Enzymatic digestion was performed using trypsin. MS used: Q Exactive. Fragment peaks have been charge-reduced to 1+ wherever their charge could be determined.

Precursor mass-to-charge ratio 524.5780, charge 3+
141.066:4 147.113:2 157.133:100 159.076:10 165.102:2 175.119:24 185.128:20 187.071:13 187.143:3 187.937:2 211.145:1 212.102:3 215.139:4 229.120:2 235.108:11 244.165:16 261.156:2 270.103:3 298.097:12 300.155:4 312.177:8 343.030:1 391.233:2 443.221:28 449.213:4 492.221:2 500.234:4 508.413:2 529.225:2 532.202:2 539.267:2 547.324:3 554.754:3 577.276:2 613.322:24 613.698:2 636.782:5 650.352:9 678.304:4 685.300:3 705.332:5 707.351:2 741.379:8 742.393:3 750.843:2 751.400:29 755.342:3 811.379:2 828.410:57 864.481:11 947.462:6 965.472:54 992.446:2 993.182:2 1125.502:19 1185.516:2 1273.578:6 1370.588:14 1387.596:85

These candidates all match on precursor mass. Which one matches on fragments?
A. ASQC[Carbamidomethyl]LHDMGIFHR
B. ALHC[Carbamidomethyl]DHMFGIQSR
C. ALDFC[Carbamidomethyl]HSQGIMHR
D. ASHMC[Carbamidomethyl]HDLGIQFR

C, which is ALDFC[Carbamidomethyl]HSQGIMHR. The counts of b and y ions that match are 4 for A, 4 for B, 12 for C and 3 for D.

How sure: 99%
Matched peaks:
175.119: y1+
312.177: y2+
443.221: y3+
613.322: y5+
741.379: y6+
828.410: y7+
965.472: y8+
1125.502: y9+
1387.596: y11+
750.843: y12++
185.128: b2+
300.155: b3+
811.379: y7-NH3+
947.462: y8-H2O+
685.300: y11-H2O++
157.133: a2+
229.120: LD internal
270.103: C[Carbamidomethyl]H-CO internal
298.097: C[Carbamidomethyl]H internal